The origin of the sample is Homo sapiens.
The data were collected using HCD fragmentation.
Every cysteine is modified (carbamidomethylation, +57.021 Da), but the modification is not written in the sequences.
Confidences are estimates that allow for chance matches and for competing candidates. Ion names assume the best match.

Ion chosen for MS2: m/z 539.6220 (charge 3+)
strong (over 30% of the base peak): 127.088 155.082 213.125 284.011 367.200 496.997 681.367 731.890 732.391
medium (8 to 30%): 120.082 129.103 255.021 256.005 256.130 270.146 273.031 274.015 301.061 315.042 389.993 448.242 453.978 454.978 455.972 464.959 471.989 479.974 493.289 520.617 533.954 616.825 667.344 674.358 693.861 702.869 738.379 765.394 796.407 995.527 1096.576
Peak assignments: y(2) +PP = 213.13, y(3) +G = 270.15, y(4) +P = 367.20, y(7) +GKD = 667.34, y(8) +A = 738.38, y(14)^2 = 681.37, y(15)^2 +T = 731.89, y(16)^3 +P = 520.62, b(2) +GP = 155.08, b(3) +T = 256.13, b(14)^2 = 674.36, b(15)^2 +G = 702.87, b(13)-H2O^2 = 616.83, b(15)-H2O^2 = 693.86, a(2) = 127.09, y(15)^2 isotope = 732.39
Putative peptide: GPTGERPLAAGKDPGPP
Reliability: 0.90
Modifications: none | Share of listed intensity explained: 50% | Bond coverage: 8 of 16 | Protein match: Myosin light chain kinase 2, skeletal/cardiac muscle (MYLK2, Q9H1R3) | Taxon: Homo sapiens | Observed mass: 1615.844 Da | Order not shown by the fragments: G4-A9, G11-D13